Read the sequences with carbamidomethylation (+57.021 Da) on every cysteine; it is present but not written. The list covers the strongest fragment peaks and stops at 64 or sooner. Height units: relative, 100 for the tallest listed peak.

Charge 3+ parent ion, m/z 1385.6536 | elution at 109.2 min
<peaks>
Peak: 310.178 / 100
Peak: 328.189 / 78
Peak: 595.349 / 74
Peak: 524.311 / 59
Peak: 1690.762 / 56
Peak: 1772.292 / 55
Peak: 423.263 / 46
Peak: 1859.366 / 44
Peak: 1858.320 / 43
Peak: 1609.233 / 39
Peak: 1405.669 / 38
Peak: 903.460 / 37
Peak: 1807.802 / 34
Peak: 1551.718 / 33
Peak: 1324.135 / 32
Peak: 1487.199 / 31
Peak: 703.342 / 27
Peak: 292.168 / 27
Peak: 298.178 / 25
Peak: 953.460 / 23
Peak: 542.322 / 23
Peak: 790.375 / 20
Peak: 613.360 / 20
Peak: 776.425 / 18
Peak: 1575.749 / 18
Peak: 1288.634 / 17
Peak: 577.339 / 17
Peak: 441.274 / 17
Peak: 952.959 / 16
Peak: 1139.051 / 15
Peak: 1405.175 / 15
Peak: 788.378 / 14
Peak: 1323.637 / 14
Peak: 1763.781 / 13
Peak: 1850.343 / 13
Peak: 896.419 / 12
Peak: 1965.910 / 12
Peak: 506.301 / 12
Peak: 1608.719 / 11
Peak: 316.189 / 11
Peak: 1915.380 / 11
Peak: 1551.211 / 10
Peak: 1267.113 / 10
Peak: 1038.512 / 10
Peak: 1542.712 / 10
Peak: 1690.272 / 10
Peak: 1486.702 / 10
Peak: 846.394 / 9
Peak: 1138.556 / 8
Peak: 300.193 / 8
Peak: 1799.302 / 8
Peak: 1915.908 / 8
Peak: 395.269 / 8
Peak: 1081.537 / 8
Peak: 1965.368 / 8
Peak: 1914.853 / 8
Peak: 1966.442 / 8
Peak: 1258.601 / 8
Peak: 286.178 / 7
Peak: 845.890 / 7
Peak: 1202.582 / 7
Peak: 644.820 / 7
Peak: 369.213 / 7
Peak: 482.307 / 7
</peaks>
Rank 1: [Acetyl]-ALTITAYYDEYYNQQNSGILTDATDRNDLSPNSETR
Conf.: probable
Could also be: none
Mods: acetylation on the N-terminus
Calculated monoisotopic mass: 4153.8989 Da
Precursor mass error: +9.7 ppm
Cleavages seen: 21 of 35
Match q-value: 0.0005
Observed mass: 4153.939 Da
Residues the ladder does not order: A1-T3, N13-Q14, S17-I19, A23-D25, R26-D28, P31-R36
Matched peaks:
- internal-ITA, 286.18
- internal-LSP, 298.18
- a3, 300.19
- b3-18, 310.18
- internal-TIT, 316.19
- b3, 328.19
- b4-18, 423.26
- b4, 441.27
- b5-18, 524.31
- b5, 542.32
- b6-18, 595.35
- b6, 613.36
- y11^2, 644.82
- y6, 703.34
- b7, 776.43
- y14^2, 788.38
- y7, 790.38
- y15^2, 845.89
- y15^2 iso1, 846.39
- y16^2, 896.42
- y8, 903.46
- y17^2, 952.96
- y17^2 iso1, 953.46
- y20^2, 1081.54
- y21^2, 1138.56
- y21^2 iso1, 1139.05
- y22^2, 1202.58
- y11, 1288.63
- y24^2, 1323.64
- y24^2 iso1, 1324.14
- y25^2, 1405.18
- y25^2 iso1, 1405.67
- y26^2, 1486.70
- y26^2 iso1, 1487.20
- y27-17^2, 1542.71
- y27^2, 1551.21
- y27^2 iso1, 1551.72
- y14, 1575.75
- y28^2, 1608.72
- y28^2 iso1, 1609.23
- y29^2, 1690.27
- y15, 1690.76

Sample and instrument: This sample is of Bombyx mori origin. Sample conditions: material: whole animal; time: egg, freshly laid (white); stage: egg. Digestion was done with trypsin. Spectra from Orbitrap Exploris 480, fragmentation method HCD.